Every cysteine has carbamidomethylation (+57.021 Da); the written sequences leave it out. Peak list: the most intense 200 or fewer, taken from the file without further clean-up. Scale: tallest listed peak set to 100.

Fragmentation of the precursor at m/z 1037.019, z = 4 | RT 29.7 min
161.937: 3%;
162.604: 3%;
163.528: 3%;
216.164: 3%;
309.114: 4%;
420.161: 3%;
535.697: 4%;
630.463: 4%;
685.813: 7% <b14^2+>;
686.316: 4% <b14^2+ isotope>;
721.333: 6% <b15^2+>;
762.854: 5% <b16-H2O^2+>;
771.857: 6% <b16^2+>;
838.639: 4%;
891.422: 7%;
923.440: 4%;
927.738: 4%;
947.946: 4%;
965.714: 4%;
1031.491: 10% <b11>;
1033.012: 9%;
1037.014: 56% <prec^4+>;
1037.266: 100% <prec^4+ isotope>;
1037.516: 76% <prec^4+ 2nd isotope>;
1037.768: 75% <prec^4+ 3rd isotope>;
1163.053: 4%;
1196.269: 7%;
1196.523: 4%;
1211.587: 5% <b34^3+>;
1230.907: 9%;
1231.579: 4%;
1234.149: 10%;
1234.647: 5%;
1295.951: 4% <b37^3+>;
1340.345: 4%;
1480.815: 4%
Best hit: RVAGSMVASGDMAHATHPNYPERHEPGHLIEVNAGPVLK
Est. probability: 0.60
Measured neutral mass: 4144.047 Da

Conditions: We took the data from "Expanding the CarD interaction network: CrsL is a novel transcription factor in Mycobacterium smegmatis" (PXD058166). Sample from Mycolicibacterium smegmatis. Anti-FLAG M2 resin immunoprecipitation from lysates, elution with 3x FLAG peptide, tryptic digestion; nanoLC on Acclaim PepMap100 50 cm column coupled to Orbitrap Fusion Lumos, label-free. Digestion protease: trypsin. Acquired on Orbitrap Fusion Lumos with HCD.